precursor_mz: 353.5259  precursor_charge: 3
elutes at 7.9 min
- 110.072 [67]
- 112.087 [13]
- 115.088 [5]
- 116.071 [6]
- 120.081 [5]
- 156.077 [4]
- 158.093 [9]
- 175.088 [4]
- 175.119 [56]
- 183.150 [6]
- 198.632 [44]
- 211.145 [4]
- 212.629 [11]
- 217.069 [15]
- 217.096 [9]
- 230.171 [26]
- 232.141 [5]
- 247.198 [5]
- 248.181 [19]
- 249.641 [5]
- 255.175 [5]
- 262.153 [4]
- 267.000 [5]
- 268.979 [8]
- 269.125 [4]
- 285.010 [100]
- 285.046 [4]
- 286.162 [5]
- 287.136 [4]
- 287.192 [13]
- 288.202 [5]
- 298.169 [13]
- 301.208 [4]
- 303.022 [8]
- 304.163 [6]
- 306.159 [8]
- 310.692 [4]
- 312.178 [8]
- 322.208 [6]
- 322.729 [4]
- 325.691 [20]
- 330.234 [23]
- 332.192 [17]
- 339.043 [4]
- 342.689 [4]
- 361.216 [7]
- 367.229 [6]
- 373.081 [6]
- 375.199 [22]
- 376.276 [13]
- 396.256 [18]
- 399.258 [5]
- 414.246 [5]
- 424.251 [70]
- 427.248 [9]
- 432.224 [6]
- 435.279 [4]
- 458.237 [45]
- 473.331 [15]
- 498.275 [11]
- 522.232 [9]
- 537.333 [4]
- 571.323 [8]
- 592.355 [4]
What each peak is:
m/z 175.119: y(1) +R
m/z 304.163: y(2) +E
m/z 375.199: y(3) +A
m/z 522.232: y(4) +M(+15.99)
m/z 287.192: b(1) +(+229.16)-G
m/z 424.251: b(2) +H
m/z 212.629: b(2)^2+
m/z 537.333: b(3) +L
m/z 342.689: b(4)^2+ +M(+15.99)
m/z 158.093: y(1)-NH3
m/z 287.136: y(2)-NH3
m/z 458.237: y(4)-CH4SO
m/z 571.323: y(5)-CH4SO
m/z 396.256: a(2)
m/z 332.192: precursor-CH4SO^3+
m/z 110.072: imm. H
m/z 112.087: imm. R-NH3
m/z 230.171: tag ion
Peptide call: (+229.16)-GHLM(+15.99)AER [99%]
PTMs: a TMT 6/10/11-plex tag on the N-terminus and oxidation on M4; Chemical formula: C41[13C]4H76N13[15N]O13S; Backbone bonds with an ion: 6 of 6; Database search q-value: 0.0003; Precursor neutral mass: 1057.556 Da; Stretches of unproven order: none

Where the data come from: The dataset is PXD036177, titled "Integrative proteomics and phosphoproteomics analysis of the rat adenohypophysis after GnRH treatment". Sampled organism(s): Rattus norvegicus. Sample details: material: adenohypophysis; multiplexed conditions: negative control and GnRH (gonadorelin) treated. For digestion, trypsin was used. Instrument: Q Exactive HF (fragmentation by HCD).